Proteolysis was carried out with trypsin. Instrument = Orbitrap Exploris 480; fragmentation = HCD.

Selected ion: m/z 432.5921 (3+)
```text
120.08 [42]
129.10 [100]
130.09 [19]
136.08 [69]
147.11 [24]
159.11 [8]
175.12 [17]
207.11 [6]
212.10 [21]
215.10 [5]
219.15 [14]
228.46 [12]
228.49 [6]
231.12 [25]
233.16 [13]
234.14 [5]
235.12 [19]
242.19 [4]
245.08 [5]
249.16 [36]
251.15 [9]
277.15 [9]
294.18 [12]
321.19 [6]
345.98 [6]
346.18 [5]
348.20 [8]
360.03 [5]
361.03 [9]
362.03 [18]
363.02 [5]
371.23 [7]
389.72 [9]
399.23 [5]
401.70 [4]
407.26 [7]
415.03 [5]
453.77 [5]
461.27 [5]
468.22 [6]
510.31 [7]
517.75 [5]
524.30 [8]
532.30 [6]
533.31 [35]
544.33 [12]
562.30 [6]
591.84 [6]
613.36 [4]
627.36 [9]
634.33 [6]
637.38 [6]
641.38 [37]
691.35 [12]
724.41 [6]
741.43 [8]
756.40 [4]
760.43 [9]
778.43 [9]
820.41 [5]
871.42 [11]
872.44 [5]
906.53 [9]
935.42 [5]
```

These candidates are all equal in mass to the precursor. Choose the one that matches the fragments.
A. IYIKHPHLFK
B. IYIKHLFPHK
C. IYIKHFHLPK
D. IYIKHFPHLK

A

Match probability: 99%
Explained peaks: imm(F) (120.08), y(1)-18 (129.10), y(1)-17 (130.09), imm(Y) (136.08), y(1) (147.11), a(2) (249.16), b(2) (277.15), y(2) (294.18), y(5)^2+ (321.19), y(6)^2+ (389.72), y(3) (407.26), y(7)^2+ (453.77), y(8)^2+ (510.31), y(4) (544.33), y(9)^2+ (591.84), b(5)-18 (637.38), y(5) (641.38), y(6) (778.43), y(7) (906.53)